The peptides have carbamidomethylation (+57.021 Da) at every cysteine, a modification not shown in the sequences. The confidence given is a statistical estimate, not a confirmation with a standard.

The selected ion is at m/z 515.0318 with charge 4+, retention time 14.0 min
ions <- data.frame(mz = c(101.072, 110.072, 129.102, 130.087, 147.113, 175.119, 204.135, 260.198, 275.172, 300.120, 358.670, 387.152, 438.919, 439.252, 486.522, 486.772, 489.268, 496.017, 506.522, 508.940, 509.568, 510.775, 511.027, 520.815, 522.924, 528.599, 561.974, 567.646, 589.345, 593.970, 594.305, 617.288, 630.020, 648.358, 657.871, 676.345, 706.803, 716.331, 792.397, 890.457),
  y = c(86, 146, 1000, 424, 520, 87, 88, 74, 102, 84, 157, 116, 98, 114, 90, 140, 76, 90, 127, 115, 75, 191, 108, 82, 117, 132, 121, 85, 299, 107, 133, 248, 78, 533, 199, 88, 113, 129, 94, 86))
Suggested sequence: NGGKEEKHHRPGQQITLK, fairly high
Precursor mass error: +2.7 ppm
Taxon: Bos taurus
Peaks accounted for:
immonium Q	101.07
immonium H	110.07
y(1)-H2O	129.10
y(1)-NH3	130.09
y(1)	147.11
y(2)	260.20
y(11)^3	438.92
y(11)^3 13C	439.25
y(17)^4	486.52
y(17)^4 13C	486.77
precursor-NH3^4	510.78
precursor-NH3^4 13C	511.03
y(9)^2	520.82
b(14)^3	528.60
y(14)^3	567.65
y(10)^2	589.35
y(17)^3	648.36
y(11)^2	657.87
b(14)^2	792.40
b(16)-H2O^2	890.46

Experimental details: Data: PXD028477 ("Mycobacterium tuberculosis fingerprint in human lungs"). Species listed for the study: Homo sapiens and Mycobacterium tuberculosis H37Rv. EBC lyophilised; 35 µg protein in 5% SDS, TCEP/chloroacetamide, S-Trap trypsin digestion; nanoLC C18 50 cm, 60 min gradient, Q Exactive HF-X DDA top12 HCD; Mascot search against human and M. tuberculosis H37Rv. Sample conditions: material: exhaled breath condensate; extract: total protein, trypsin digest. The proteins underwent trypsin digestion. Instrument = Q Exactive HF-X.